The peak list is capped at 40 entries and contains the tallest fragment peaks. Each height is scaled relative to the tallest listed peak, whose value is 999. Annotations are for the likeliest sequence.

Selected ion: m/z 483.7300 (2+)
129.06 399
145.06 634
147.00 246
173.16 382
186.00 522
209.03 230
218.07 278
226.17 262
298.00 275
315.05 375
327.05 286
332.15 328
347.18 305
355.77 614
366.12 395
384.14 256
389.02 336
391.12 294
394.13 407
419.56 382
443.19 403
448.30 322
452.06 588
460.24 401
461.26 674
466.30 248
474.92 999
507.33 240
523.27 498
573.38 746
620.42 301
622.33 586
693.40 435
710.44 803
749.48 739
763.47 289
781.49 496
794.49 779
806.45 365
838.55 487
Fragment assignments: precursor-H2O++ at 474.92; y7+ at 749.48; y8+ at 806.45; b3+ at 347.18; y6+ at 620.42; b2+ at 218.07; y2+ at 226.17; y2-NH3+ at 209.03
Best hit: C(+57.02)GESGHLAK(+8.01)
Probability correct: 95%
Lower-ranked matches: nothing close
Mods: carbamidomethylation on C1 and a heavy SILAC label on K9; Formula: C32[13C]6H63N11[15N]2O14S; Calculated mass: 965.4480 Da; Mass error: -2.7 ppm; Backbone bonds with an ion: 4 of 8; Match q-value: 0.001; Protein match: CCHC-type zinc finger nucleic acid binding protein (CNBP, P62633); Residues: 57-65; Species: Homo sapiens; Order not fixed by the main ion series: S4-L7, A8-K9

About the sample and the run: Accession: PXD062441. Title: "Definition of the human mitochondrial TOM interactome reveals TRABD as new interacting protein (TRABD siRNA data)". The sample was sourced from Homo sapiens. Recorded for this sample: strain: HEK293 Flp-In T-REx; material: whole cell lysate; medium: SILAC DMEM high glucose with 10% dialyzed FBS; time: 72 h after siRNA transfection; silac mix: TRABD siRNA versus non-targeting siRNA. Cleaved with trypsin. Instrument = Orbitrap Ascend; fragmentation = HCD. Expect fragment mass errors of up to 0.5 m/z.